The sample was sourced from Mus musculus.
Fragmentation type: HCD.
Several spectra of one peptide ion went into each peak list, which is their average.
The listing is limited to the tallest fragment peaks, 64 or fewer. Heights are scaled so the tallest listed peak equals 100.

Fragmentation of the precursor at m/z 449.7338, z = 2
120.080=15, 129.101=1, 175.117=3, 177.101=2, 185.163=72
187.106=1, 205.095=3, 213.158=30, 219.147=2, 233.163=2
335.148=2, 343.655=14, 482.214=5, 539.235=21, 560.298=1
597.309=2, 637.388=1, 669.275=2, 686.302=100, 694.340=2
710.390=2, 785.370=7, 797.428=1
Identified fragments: 175.12 -> y1; 335.15 -> y2; 482.21 -> y3; 539.24 -> y4; 686.30 -> y5; 343.66 -> y5++; 785.37 -> y6; 213.16 -> b2; 669.28 -> y5-NH3; 185.16 -> a2; 177.10 -> internal-FG-CO; 205.10 -> internal-FG; 120.08 -> immonium F
Best candidate: LVFGFC[+57.0215]R
Conf.: 99%
Modifications: carbamidomethylation on C6
Matched intensity: 95%
Cleavages seen: 6 of 6
Protein: Histidine-rich glycoprotein (Hrg, Q9ESB3)
Stretches of unproven order: none